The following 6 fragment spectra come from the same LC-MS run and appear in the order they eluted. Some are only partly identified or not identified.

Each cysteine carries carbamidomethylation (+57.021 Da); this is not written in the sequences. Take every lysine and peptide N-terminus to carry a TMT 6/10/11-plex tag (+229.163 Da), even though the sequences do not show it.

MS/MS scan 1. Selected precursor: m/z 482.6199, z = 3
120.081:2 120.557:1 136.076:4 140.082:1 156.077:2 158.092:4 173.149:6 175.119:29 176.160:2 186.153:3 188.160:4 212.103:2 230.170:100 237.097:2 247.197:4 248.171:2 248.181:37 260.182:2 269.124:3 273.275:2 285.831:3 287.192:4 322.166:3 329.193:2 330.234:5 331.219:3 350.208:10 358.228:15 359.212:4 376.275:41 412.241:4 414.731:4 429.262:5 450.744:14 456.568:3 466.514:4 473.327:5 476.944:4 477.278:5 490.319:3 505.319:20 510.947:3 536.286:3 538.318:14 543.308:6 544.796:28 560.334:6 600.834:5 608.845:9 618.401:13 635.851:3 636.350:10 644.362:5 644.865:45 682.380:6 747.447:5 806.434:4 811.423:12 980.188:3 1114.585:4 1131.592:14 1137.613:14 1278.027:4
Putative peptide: QANRELEK, probability 98%
Cleavages seen: 7 of 7
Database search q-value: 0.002
Protein's organism: Homo sapiens
Order not shown by the fragments: none
Annotated peaks: 376.275 [y1] | 505.319 [y2] | 618.401 [y3] | 747.447 [y4] | 358.228 [b1] | 429.262 [b2] | 543.308 [b3] | 350.208 [b4²⁺] | 414.731 [b5²⁺] | 412.241 [b2-NH3] | 682.380 [b4-NH3] | 811.423 [b5-NH3] | 330.234 [a1] | 476.944 [precursor-NH3³⁺] | 230.170 [intact tag] | 477.278 [precursor-NH3³⁺ iso1]

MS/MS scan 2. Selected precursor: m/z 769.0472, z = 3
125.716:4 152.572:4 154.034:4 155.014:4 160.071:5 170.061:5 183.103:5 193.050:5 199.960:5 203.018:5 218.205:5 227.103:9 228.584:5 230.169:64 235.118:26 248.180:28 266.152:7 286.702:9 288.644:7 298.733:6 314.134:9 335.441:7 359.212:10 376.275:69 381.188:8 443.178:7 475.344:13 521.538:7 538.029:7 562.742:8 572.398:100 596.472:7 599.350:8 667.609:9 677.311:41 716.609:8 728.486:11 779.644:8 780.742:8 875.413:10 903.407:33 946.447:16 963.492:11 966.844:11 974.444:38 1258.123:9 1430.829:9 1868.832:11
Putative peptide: unassigned

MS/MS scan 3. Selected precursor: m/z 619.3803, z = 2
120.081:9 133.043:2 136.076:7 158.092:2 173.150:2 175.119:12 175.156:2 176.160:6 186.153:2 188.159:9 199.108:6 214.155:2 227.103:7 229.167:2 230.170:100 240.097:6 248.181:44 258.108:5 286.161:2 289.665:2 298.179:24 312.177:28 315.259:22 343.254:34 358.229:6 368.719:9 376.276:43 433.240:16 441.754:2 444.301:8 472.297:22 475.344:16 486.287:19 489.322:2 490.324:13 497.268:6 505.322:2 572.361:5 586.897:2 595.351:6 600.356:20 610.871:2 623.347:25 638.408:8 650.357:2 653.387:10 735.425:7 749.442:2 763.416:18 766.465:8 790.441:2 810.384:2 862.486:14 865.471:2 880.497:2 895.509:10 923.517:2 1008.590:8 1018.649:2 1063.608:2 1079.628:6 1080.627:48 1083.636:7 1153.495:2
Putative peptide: IEYGAVK, probability 40%
Annotated peaks: 376.276 [y1] | 475.344 [y2] | 766.465 [y5] | 895.509 [y6] | 343.254 [b1] | 472.297 [b2] | 763.416 [b5] | 862.486 [b6] | 749.442 [y5-NH3] | 315.259 [a1] | 444.301 [a2] | 735.425 [a5] | 610.871 [precursor-NH3²⁺] | 136.076 [imm(Y)] | 230.170 [intact tag]

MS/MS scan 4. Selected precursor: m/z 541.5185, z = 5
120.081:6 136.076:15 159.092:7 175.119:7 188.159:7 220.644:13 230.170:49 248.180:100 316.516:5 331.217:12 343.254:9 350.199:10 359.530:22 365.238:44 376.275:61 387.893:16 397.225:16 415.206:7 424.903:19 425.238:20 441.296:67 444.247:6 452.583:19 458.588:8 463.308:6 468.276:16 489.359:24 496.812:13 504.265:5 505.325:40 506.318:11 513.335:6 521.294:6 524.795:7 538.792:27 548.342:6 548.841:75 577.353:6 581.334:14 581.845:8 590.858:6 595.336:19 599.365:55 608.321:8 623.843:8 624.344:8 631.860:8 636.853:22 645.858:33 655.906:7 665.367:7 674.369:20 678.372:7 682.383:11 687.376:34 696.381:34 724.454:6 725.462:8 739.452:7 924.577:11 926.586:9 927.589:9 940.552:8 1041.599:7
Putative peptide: unidentified

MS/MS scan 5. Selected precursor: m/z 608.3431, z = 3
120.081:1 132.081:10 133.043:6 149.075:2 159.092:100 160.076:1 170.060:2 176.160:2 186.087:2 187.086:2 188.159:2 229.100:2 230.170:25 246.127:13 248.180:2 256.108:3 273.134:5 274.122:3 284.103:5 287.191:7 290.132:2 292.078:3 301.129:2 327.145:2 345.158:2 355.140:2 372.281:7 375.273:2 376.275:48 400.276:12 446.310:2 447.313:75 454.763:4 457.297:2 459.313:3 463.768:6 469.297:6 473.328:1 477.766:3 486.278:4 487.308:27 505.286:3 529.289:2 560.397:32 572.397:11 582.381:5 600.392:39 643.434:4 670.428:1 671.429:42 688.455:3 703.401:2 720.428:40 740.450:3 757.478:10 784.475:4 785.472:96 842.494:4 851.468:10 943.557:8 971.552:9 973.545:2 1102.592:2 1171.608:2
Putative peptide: not identified

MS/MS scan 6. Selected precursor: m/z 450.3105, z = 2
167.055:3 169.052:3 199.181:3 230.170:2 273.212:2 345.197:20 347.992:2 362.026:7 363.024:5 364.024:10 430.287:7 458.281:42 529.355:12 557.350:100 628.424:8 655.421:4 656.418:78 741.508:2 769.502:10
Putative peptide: none found

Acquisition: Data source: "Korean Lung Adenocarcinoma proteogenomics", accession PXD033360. The biological material was derived from Homo sapiens. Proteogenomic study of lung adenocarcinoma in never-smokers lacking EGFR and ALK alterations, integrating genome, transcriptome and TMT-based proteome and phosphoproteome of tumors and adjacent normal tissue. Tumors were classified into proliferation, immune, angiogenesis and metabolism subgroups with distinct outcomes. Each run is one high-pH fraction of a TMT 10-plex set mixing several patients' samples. Recorded for this sample: material: lung tissue; clinical group: never-smoker lung adenocarcinoma without EGFR or ALK alteration; extract: tryptic peptides, high-pH reversed-phase fraction, global proteome; fraction: 6. The peptides result from digestion with trypsin. Note that the data were acquired on Q Exactive with HCD fragmentation.